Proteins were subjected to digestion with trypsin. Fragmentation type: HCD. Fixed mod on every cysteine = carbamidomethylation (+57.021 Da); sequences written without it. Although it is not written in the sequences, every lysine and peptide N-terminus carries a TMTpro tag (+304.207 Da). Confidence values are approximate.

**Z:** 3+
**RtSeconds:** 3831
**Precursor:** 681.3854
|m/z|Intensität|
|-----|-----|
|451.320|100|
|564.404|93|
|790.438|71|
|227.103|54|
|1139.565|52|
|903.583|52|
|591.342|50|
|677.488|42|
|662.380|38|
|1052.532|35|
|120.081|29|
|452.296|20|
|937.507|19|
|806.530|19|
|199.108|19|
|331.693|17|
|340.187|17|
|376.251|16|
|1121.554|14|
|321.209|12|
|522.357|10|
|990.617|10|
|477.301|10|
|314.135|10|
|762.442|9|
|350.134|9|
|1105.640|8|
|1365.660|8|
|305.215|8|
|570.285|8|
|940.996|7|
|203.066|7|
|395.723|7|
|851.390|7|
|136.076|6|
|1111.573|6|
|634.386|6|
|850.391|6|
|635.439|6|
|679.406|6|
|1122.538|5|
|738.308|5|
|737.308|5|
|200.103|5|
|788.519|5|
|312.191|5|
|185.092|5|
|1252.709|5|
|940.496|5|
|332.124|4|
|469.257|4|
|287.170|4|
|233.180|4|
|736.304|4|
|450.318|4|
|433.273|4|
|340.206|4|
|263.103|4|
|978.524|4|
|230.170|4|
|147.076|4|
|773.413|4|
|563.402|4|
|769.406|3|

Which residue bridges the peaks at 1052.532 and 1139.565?
The peaks are 87.033 apart, matching serine (S) with residue mass 87.032.

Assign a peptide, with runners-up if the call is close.
ATNAQFDSPEILK
How sure: very high
Could also be: none

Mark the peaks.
{"451.320": "y1", "564.404": "y2", "677.488": "y3", "806.530": "y4", "903.583": "y5", "452.296": "y5^2", "990.617": "y6", "1105.640": "y7", "1252.709": "y8", "376.251": "b1", "477.301": "b2", "591.342": "b3", "662.380": "b4", "790.438": "b5", "937.507": "b6", "1052.532": "b7", "1139.565": "b8", "1365.660": "b10", "788.519": "y4-H2O", "773.413": "b5-NH3", "1121.554": "b8-H2O", "1122.538": "b8-NH3", "634.386": "a4", "762.442": "a5", "1111.573": "a8", "185.092": "internal-SP", "199.108": "internal-PE-CO", "200.103": "internal-AQ", "203.066": "internal-DS", "227.103": "internal-PE", "263.103": "internal-FD", "314.135": "internal-SPE", "332.124": "internal-FDS-H2O", "340.187": "internal-PEI", "350.134": "internal-FDS", "120.081": "immonium F", "305.215": "tag ion"}